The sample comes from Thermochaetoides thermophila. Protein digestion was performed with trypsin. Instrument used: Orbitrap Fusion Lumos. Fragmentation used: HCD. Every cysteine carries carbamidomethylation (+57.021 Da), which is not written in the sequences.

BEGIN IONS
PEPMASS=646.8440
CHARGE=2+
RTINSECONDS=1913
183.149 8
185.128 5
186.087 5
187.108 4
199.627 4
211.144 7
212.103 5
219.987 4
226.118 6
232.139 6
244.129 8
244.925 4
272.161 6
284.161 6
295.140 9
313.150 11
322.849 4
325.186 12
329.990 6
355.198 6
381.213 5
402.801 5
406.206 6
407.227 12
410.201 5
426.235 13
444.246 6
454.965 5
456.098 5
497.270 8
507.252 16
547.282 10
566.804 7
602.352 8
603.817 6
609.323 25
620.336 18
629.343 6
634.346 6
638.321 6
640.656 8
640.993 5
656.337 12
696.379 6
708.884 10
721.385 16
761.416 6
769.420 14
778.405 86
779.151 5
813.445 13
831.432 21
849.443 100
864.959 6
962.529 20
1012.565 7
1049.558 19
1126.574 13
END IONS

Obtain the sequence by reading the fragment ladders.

Neutral precursor mass: 1291.673 Da, from m/z 646.8440 at charge 2+.

y-ion ladder, read starting at the C-terminus, from H2O plus a proton (19.018):
y2 232.139: +213.121 = perhaps G + R, or N + V (order unknown)
y4 406.206: +174.067 = possibly S + S
y5 507.252: +101.046 = T
y6 620.336: +113.084 = L/I
y7 721.385: +101.049 = T
y8 778.405: +57.020 = G
y9 849.443: +71.038 = A
y10 962.529: +113.086 = L/I
y11 1049.558: +87.029 = S
Subtract the last y ion from the whole peptide (MH+): 243.12 = perhaps D + K, or R + S (order unknown)

b-ion series, N-terminus onward, starting at 1.007 (a proton):
b? 244.129: +243.122 = perhaps D + K, or R + S (order unknown)
b? 444.246: +200.117 = perhaps L/I + S, or T + V (order unknown)

From these steps alone: <gap 243.122>SLAGTLT<gap 174.067><gap 213.121>. L is written for L/I.

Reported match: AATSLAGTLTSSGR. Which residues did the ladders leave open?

Gap 243.122 -> AAT (243.122)
Gap 174.067 -> SS (174.064)
Gap 213.121 -> GR (213.123)
Its calculated mass is 1291.673 Da, and the precursor gives 1291.673.

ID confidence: 0.99
Explained peaks: 185.128 = LA internal | 226.118 = b3-H2O | 232.139 = y2 | 244.129 = b3 | 272.161 = SLA internal | 313.150 = b4-H2O | 406.206 = y4 | 426.235 = b5-H2O | 444.246 = b5 | 497.270 = b6-H2O | 507.252 = y5 | 566.804 = y12-H2O 2+ | 620.336 = y6 | 721.385 = y7 | 778.405 = y8 | 831.432 = y9-H2O | 849.443 = y9 | 962.529 = y10 | 1049.558 = y11